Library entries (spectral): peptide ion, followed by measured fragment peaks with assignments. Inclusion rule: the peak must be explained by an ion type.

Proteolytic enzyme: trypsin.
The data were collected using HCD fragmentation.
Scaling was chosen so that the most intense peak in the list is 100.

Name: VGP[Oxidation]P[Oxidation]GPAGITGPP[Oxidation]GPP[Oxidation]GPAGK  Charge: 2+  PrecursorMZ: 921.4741
129.1022 = 4 a2+, 130.0861 = 2 y1-NH3+, 143.0817 = 6 internal GP[Oxidation]-CO, 147.1127 = 3 y1+, 155.0812 = 2 internal GP, 157.0972 = 8 b2+,
169.0970 = 3 internal PA, 171.0764 = 8 internal GP[Oxidation], 186.1232 = 2 y2-H2O+, 199.1076 = 2 internal P[Oxidation]P[Oxidation]-CO, 204.1343 = 11 y2+, 226.1184 = 5 internal GPA,
227.1027 = 4 internal P[Oxidation]P[Oxidation], 268.1292 = 5 internal P[Oxidation]GP, 270.1449 = 4 b3+, 275.1704 = 2 y3+, 283.1405 = 2 internal GPAG, 284.1237 = 12 internal GP[Oxidation]P[Oxidation],
339.1662 = 5 internal P[Oxidation]GPA, 339.2039 = 2 internal PAGI, 341.1460 = 4 internal GP[Oxidation]P[Oxidation]G, 372.2243 = 12 y4+, 383.1914 = 3 b4+, 412.2191 = 2 y5-NH3+,
429.2458 = 6 y5+, 436.2203 = 2 internal PP[Oxidation]GPA, 452.2133 = 8 internal P[Oxidation]P[Oxidation]GPA, 493.2409 = 2 internal PP[Oxidation]GPAG, 497.2729 = 3 internal PAGITG, 535.2484 = 2 internal PP[Oxidation]GPP[Oxidation]G,
542.2936 = 19 y6+, 580.3072 = 2 y13-H2O++, 590.2936 = 3 b7-H2O+, 608.3028 = 4 b7+, 622.3191 = 13 y7-NH3+, 639.3458 = 35 y7+,
647.3168 = 2 b8-H2O+, 665.3214 = 2 b8+, 679.3422 = 8 y8-NH3+, 696.3679 = 13 y8+, 701.8676 = 4 y16++, 730.3797 = 5 y17++,
750.4160 = 2 a9+, 778.4030 = 7 b9+, 786.9033 = 11 y18++, 792.3949 = 2 y9-NH3+, 809.4137 = 17 y9+, 834.4233 = 4 y19-H2O++,
843.4278 = 100 y19++, 871.9415 = 11 y20++, 906.4677 = 38 y10+, 918.4619 = 3 b11-H2O+, 936.4775 = 3 b11+, 963.4901 = 33 y11+,
1047.5126 = 11 y12-NH3+, 1064.5375 = 38 y12+, 1177.6217 = 6 y13+, 1203.5990 = 2 b14+, 1234.6442 = 15 y14+, 1305.6771 = 3 y15+,
1402.7312 = 9 y16+, 1459.7524 = 8 y17+, 1572.7997 = 16 y18+
Confidence in the match: very likely